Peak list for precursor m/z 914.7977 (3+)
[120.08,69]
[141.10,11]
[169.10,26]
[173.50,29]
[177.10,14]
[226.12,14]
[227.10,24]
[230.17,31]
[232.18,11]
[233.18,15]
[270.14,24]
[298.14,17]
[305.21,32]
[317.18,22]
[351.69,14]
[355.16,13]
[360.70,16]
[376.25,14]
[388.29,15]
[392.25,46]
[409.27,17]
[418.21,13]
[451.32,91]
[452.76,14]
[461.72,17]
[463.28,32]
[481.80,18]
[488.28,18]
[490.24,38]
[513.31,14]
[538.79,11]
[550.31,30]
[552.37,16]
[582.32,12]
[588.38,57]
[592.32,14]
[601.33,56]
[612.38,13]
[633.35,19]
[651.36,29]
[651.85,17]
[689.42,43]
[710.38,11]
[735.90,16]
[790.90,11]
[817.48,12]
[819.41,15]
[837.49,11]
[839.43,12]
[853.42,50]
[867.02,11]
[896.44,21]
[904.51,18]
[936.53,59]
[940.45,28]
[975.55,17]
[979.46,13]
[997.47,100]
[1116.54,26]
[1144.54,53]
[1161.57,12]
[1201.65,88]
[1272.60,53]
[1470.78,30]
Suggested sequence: (+304.21)-SASTSDSGFQPATPEASQTHK(+304.21)
Est. probability: 99%
Mass error: -1.5 ppm
Matched intensity: 69%
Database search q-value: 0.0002
Protein match: DENN domain containing 1B (Dennd1b, A0A8I6G9D3)
Position in protein: 712-732
Measured neutral mass: 2741.371 Da
Labelled peaks:
997.47,b8
451.32,y1
1201.65,y8
120.08,imm F
588.38,y2
601.33,y8++
1144.54,b9
1272.60,b10
853.42,b6
392.25,b1
689.42,y3
463.28,b2
305.21,whole tag
1470.78,y11
550.31,b3
651.36,b4
940.45,b7
169.10,PA internal
1116.54,a9
227.10,PE internal
270.14,PAT internal
633.35,b4-H2O
904.51,y5
488.28,y6++
651.85,y9++
298.14,PEA internal
975.55,y6
735.90,y11++
452.76,y5++
226.12,QP internal
592.32,y8-H2O++
979.46,b8-H2O
817.48,y4
141.10,PA-CO internal

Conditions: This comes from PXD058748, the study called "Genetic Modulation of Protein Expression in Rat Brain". The sample originates from Rattus norvegicus. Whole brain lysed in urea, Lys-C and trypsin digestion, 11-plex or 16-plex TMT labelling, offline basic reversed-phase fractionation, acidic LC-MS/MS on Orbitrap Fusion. Experimental condition: material: whole brain. The peptides result from digestion with trypsin. Spectra were recorded on Orbitrap Fusion using HCD fragmentation.